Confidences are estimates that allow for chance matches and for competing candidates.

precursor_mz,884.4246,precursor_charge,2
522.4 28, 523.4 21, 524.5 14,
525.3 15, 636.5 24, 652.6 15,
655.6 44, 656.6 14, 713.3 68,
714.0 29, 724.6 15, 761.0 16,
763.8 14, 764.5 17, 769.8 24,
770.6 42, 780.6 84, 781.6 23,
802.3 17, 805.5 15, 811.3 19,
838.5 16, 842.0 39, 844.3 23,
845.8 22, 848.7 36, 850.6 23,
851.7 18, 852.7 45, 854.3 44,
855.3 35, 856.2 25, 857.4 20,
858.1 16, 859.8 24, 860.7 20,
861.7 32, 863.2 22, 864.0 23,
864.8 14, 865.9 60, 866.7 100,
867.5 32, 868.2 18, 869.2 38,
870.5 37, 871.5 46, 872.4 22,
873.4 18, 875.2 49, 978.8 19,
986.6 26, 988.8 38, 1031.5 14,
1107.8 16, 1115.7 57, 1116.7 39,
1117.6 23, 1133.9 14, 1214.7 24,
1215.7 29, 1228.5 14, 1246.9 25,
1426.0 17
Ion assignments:
ion	m/z
y4	522.4
y5	636.5
y7	780.6
y9	978.8
y10	1107.8
b9	988.8
b12	1246.9
precursor-H2O 2+	875.2
y7 isotope	781.6
Leading candidate: IQNM(ox)SAEVVGSNPYSR (strong)
Modifications: oxidation on M4
Calculated monoisotopic mass: 1766.8257 Da
Error: +5.0 ppm
Matched intensity: 17%
Backbone bonds with an ion: 5 of 15
Protein match: Ubiquitin-like modifier-activating enzyme 5 (SELMODRAFT_441397, D8RJ76)
Position in protein: 59-74
Observed mass: 1766.835 Da
Stretches of unproven order: I1-A6, G10-S11, P13-R16

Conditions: The sample derives from Selaginella moellendorffii. Sample details: run type: fraction series; material: green tissue; extract: native protein extract, size exclusion chromatography; fraction: SEC fraction 23. Protease for the digest: trypsin. Measured on Orbitrap Fusion Lumos. Fragment m/z values are accurate only to about 0.5.